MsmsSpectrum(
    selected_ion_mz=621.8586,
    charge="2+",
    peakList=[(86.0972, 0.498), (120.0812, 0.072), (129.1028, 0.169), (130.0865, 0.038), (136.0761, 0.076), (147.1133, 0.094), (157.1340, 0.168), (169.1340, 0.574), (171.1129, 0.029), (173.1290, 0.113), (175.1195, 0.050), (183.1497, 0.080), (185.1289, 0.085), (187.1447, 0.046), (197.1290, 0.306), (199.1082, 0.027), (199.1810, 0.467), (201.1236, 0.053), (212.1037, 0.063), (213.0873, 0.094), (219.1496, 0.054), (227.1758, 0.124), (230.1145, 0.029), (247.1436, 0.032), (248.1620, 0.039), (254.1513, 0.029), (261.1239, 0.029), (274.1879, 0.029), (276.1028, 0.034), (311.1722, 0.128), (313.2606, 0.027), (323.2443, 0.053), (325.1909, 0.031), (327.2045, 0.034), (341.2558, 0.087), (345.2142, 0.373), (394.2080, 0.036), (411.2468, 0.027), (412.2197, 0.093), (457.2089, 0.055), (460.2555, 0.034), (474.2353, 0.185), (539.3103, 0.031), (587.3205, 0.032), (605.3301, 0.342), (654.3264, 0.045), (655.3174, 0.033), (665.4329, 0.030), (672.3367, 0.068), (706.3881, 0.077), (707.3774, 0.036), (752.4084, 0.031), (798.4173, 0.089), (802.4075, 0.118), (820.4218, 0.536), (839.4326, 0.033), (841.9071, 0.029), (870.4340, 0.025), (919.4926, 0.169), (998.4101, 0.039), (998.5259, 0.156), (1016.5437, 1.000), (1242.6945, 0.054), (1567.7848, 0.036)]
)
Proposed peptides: {"LLPVNTPYPTK": "near certain"}
PTMs: none
Mass error: +0.5 ppm
Cleavages seen: 7 of 10
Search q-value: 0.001
Protein: Biotin carboxylase (SMACR_09567, A0A8S8ZG96)
Protein positions: 1501-1511
Organism: Sordaria macrospora
Precursor neutral mass: 1241.703 Da
Annotated peaks:
Imm-L/I 86.0972
y1-H2O+ 129.1028
y1-NH3+ 130.0865
Imm-Y 136.0761
y1+ 147.1133
internal PV-CO 169.1340
internal TP-CO 171.1129
internal PV 197.1290
internal TP 199.1082
a2+ 199.1810
b2+ 227.1758
y2+ 248.1620
internal PY 261.1239
internal PVN 311.1722
y3-H2O+ 327.2045
y3+ 345.2142
internal PVNT 412.2197
y5-H2O+ 587.3205
y5+ 605.3301
internal PVNTPY 672.3367
y7-H2O+ 802.4075
y7+ 820.4218
y8+ 919.4926
y9-H2O+ 998.5259
y9+ 1016.5437

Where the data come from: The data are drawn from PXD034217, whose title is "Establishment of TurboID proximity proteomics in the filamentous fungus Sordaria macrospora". Sample origin: Sordaria macrospora. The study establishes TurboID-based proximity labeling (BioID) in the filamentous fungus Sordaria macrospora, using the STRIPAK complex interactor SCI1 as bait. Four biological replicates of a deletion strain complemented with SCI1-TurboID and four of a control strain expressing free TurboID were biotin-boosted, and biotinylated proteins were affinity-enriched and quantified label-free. Sample conditions: material: mycelium; medium: Sordaria Westergaard's medium with 50 nM biotin and 40 mg/L arginine; time: 4 days growth; treatment: biotin boost 10 µM, 30 min; extract: biotin affinity purification (Strep-Tactin). Enzymatic digestion was performed using trypsin. The instrument was Q Exactive HF. Multiply charged fragments may be listed at their singly charged m/z, since the data were charge-deconvoluted.